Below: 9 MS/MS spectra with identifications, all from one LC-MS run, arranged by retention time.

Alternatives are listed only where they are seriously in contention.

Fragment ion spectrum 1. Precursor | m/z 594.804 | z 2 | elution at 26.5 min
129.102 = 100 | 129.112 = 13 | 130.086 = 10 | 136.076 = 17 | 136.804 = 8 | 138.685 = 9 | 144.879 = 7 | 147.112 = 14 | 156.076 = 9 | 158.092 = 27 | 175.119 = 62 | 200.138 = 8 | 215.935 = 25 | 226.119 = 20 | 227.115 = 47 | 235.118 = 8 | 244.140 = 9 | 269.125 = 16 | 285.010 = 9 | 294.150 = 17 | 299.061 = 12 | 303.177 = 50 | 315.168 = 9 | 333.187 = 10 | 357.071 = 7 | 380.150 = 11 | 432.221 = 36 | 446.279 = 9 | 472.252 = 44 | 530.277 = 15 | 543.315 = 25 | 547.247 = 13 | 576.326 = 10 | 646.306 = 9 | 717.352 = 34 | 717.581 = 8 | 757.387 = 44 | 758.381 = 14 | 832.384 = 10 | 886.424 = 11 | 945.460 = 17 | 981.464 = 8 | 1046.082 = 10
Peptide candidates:
* SRLDAVDEQR [0.99]
Mods: none
Molecular formula: C47H81N17O19
Calculated mass: 1187.5895 Da
Explained peaks:
- y1+, 175.119
- y2+, 303.177
- b2-NH3+, 227.115
- b7+, 757.387
- b4+, 472.252
- y3+, 432.221
- y6+, 717.352
- y1-NH3+, 158.092
- y8+, 945.460
- y4+, 547.247
- imm. R, 129.112
- b8+, 886.424
- y7+, 832.384
- b2+, 244.140
- y5+, 646.306

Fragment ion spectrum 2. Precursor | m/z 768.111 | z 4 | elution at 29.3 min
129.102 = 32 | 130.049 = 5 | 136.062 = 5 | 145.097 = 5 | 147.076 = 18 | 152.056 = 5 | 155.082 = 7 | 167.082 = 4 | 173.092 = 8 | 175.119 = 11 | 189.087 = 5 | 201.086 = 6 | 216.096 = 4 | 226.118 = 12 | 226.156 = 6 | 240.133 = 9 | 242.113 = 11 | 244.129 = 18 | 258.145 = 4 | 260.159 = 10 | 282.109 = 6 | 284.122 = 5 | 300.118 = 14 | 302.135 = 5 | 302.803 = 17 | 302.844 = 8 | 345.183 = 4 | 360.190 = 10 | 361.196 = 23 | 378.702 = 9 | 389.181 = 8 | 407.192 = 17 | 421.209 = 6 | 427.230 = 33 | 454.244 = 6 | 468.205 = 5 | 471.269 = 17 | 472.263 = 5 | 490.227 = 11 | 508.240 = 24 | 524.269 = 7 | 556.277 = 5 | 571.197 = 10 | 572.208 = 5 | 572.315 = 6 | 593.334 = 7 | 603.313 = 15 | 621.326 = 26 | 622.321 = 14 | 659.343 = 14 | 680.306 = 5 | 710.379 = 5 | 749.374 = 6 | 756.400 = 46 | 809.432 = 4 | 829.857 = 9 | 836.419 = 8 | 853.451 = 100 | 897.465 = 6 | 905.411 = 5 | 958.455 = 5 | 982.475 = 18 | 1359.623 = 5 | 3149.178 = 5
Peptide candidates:
* STEKQSKPDDQDPSDVSATAEPPSTPQAR [0.90]
Mods: none
Molecular formula: C125H201N37O53
Calculated mass: 3068.4170 Da
Explained peaks:
- y8+, 853.451
- y7+, 756.400
- y8++, 427.230
- int. ATA, 244.129
- y4+, 471.269
- y6+, 659.343
- b3-H2O+, 300.118
- int. ATA-H2O, 226.118
- y1+, 175.119
- int. PDDQD, 571.197
- b15++, 829.857
- int. VSA-H2O, 240.133
- y7++, 378.702
- y8-NH3+, 836.419
- y4-NH3+, 454.244
- y5+, 572.315
- b12++, 680.306
- b2+, 189.087
- b5-H2O+, 556.277
- int. SDV-H2O, 284.122
- int. SDV, 302.135
- int. VSA, 258.145

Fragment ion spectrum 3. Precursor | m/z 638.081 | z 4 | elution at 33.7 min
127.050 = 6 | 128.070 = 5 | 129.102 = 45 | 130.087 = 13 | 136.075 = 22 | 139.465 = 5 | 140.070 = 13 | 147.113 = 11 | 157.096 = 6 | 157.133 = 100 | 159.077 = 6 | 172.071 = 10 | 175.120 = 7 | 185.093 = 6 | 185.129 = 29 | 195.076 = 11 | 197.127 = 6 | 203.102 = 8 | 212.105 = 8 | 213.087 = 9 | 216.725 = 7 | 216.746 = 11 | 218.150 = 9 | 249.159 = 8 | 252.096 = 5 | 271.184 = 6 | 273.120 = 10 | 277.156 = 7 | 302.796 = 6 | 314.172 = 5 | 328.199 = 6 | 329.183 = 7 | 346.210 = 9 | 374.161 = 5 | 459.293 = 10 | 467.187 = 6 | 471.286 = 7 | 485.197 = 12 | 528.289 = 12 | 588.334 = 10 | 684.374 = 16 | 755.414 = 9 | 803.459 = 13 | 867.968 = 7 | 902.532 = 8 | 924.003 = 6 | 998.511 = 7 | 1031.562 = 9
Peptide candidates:
* AIETGNTQATTSTNKEVSKEIQAK [0.90]
Mods: none
Molecular formula: C105H181N31O42
Calculated mass: 2548.2980 Da
Explained peaks:
- a2+, 157.133
- y1-H2O+, 129.102
- b2+, 185.129
- y7+, 803.459
- y1-NH3+, 130.087
- y1+, 147.113
- int. TGN, 273.120
- y4+, 459.293
- y5+, 588.334
- int. GN, 172.071
- y3+, 346.210
- y2+, 218.150
- y9+, 1031.562
- int. TT, 203.102
- y8+, 902.532
- y16++, 867.968
- y3-NH3+, 329.183
- int. TT-H2O, 185.093
- y3-H2O+, 328.199
- int. TG, 159.077
- b3+, 314.172

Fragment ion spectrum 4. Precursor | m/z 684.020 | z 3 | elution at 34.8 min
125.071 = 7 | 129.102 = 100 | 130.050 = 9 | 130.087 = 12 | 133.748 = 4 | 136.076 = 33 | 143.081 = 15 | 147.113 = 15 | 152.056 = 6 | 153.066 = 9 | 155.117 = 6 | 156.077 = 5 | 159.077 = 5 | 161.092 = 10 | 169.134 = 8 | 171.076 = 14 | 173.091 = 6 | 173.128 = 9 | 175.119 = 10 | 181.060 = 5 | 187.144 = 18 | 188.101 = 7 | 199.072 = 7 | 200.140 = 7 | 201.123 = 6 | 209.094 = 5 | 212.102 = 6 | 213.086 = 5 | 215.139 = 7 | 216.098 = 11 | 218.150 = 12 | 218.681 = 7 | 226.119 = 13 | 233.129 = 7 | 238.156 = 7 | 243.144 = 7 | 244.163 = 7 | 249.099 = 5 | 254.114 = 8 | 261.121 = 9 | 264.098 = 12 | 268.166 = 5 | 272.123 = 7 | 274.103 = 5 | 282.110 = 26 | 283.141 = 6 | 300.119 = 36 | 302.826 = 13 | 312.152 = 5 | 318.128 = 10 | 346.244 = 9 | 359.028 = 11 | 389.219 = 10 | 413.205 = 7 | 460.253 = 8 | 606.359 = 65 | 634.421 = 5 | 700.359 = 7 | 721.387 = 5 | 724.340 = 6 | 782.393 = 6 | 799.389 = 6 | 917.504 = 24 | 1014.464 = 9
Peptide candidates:
* (ac)-SSTINTSTGNKPVDPYKAK [0.90]
Mods: acetylation on the N-terminus
Molecular formula: C88H144N24O32
Calculated mass: 2049.0378 Da
Explained peaks:
- y1-H2O+, 129.102
- y5+, 606.359
- b3-H2O+, 300.119
- imm. Y, 136.076
- y8+, 917.504
- y1+, 147.113
- y2+, 218.150
- y1-NH3+, 130.087
- b3+, 318.128
- int. PYK, 389.219
- b1+, 130.050
- y3+, 346.244
- int. PYKA, 460.253
- b4-H2O+, 413.205
- y2-H2O+, 200.140
- b2-H2O+, 199.072
- y2-NH3+, 201.123
- y6+, 721.387

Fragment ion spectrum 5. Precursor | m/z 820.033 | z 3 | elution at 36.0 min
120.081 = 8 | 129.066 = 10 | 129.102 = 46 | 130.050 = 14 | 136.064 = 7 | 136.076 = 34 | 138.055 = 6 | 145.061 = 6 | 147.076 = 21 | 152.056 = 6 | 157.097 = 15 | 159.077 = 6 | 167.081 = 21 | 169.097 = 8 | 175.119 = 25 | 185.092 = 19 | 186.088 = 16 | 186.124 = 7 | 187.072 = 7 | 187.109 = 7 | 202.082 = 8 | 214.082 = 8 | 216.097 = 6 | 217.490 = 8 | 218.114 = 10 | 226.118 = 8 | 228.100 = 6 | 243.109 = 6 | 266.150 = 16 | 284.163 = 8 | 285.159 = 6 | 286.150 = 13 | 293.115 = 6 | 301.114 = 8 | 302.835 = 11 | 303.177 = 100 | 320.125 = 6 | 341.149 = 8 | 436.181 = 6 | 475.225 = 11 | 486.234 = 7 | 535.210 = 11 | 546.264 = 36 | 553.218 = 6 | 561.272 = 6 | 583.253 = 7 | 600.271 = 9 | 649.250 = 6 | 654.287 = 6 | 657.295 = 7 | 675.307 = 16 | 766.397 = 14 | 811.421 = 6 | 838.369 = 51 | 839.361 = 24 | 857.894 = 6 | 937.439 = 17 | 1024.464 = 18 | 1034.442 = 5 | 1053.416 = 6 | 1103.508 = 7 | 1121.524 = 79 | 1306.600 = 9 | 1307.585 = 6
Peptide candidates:
* SGSSYAGGGQSNVGQPSVYEAGDQR [0.99]
Mods: none
Molecular formula: C100H152N32O41
Calculated mass: 2457.0793 Da
Explained peaks:
- y2+, 303.177
- y10+, 1121.524
- y7+, 838.369
- int. VG-CO, 129.102
- y5+, 546.264
- imm. Y, 136.076
- y1+, 175.119
- int. PS-H2O, 167.081
- int. PS, 185.092
- y9+, 1024.464
- y8+, 937.439
- y6+, 675.307
- int. PSV-H2O, 266.150
- int. GQ, 186.088
- int. VG, 157.097
- y2-NH3+, 286.150
- y4+, 475.225
- b6-H2O+, 535.210
- int. AG, 129.066
- y12+, 1306.600
- b3-H2O+, 214.082
- int. SN, 202.082
- int. QP, 226.118
- b4-H2O+, 301.114
- int. PSV, 284.163
- int. SV-H2O, 169.097
- int. SV, 187.109
- y10-H2O+, 1103.508
- y6-H2O+, 657.295
- b6+, 553.218
- int. QS, 216.097
- int. GGQ, 243.109
- int. YE, 293.115
- y10++, 561.272
- b2+, 145.061
- b12+, 1053.416
- b8-H2O+, 649.250

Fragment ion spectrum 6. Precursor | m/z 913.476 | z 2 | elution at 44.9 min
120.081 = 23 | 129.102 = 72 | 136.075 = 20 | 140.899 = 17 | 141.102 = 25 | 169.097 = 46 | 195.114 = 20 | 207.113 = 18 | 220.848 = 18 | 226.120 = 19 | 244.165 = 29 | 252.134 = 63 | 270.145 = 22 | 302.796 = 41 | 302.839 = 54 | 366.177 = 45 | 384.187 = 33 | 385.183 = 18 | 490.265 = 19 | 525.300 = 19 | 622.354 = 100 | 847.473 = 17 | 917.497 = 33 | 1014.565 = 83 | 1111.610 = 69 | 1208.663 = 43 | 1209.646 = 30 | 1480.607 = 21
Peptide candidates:
* SFPATNPPPPPTPPPSPK [0.90]
Mods: none
Molecular formula: C86H128N20O24
Calculated mass: 1824.9410 Da
Explained peaks:
- y6+, 622.354
- y10+, 1014.565
- y1-H2O+, 129.102
- y11+, 1111.610
- int. PAT-H2O, 252.134
- int. PA, 169.097
- y12+, 1208.663
- y9+, 917.497
- int. PATN, 384.187
- y2+, 244.165
- int. PA-CO, 141.102
- imm. F, 120.081
- int. PAT, 270.145
- int. PP, 195.114
- int. PPPPT, 490.265
- y5+, 525.300
- b4-H2O+, 385.183
- a2+, 207.113

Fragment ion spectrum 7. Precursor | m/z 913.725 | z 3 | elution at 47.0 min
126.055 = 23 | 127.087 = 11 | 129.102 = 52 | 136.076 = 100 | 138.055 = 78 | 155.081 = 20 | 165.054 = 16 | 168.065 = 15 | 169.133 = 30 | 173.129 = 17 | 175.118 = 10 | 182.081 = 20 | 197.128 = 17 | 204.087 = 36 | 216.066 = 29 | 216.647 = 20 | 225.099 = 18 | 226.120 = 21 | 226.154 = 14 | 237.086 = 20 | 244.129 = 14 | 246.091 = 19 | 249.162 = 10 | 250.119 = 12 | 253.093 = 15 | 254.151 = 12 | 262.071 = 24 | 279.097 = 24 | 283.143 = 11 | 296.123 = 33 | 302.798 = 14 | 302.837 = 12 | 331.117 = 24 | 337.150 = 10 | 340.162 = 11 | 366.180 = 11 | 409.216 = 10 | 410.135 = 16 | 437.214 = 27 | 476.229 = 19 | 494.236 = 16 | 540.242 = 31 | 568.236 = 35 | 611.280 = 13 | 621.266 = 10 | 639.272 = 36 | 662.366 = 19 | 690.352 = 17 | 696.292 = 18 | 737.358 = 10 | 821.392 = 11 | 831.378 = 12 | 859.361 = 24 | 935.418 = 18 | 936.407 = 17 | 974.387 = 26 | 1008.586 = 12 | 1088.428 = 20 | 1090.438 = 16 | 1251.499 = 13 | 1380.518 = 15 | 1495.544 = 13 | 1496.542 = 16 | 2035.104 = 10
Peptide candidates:
* SLDDHAGYDGGYEDKPGPGGAGPVMNY [0.90]
Mods: none
Molecular formula: C118H167N31O43S
Calculated mass: 2738.1555 Da
Explained peaks:
- imm. Y, 136.076
- b6+, 639.272
- b5+, 568.236
- y2+, 296.123
- a5+, 540.242
- int. PGPGGA, 437.214
- b9+, 974.387
- b8+, 859.361
- y2-NH3+, 279.097
- int. AGP, 226.120
- b11+, 1088.428
- y1+, 182.081
- b7+, 696.292
- a2+, 173.129
- y3-NH3+, 410.135
- b14+ 13C, 1496.542
- b13+, 1380.518
- b14+, 1495.544
- a6+, 611.280
- b12+, 1251.499
- int. GPV, 254.151
- int. PGGAG, 340.162
- b6-H2O+, 621.266

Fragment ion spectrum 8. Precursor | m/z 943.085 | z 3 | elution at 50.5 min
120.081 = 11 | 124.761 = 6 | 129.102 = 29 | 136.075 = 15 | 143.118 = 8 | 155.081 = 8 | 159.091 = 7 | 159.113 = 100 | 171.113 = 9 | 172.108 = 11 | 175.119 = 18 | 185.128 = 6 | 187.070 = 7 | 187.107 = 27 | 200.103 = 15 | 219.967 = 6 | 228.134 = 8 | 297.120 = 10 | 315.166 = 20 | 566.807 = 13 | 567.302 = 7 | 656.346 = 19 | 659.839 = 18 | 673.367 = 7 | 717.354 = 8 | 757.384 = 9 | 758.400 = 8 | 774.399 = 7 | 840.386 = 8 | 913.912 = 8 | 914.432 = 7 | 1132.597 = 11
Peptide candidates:
* SVQADDDGNVFMDDADASSLTPTGSRR [0.90]
Mods: none
Molecular formula: C113H179N35O48S
Calculated mass: 2826.2362 Da
Explained peaks:
- a2+, 159.113
- b2+, 187.107
- b3+, 315.166
- y6-NH3+, 656.346
- y13++, 659.839
- y1+, 175.119
- int. QA, 200.103
- y11++, 566.807
- int. QA-CO, 172.108
- imm. F, 120.081
- y11+, 1132.597
- int. VQ, 228.134
- y16++, 840.386
- y14++, 717.354
- y17++, 913.912
- int. AD, 187.070
- y6+, 673.367

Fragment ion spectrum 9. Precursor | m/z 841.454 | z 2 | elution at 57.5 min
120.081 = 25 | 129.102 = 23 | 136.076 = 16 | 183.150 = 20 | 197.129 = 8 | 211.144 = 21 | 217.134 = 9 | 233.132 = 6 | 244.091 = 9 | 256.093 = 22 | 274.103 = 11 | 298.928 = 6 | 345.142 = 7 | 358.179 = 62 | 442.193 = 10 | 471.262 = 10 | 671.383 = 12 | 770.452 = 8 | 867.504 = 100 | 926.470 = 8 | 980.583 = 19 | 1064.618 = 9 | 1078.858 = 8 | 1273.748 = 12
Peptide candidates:
* DTGAPIM(ox)IPVGPATLGR [0.90]
Mods: oxidation on M7
Molecular formula: C73H124N20O23S
Calculated mass: 1680.8869 Da
Explained peaks:
- y9+, 867.504
- int. PIM(ox), 358.179
- b3-H2O+, 256.093
- int. PI, 211.144
- int. PI-CO, 183.150
- y10+, 980.583
- y7+, 671.383
- b3+, 274.103
- b5+, 442.193
- int. PIM(ox)I, 471.262
- int. PV, 197.129
- y8+, 770.452
- b4+, 345.142

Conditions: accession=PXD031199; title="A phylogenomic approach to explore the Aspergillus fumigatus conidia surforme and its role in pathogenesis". Proteolysis: trypsin. Data were collected on Q Exactive HF.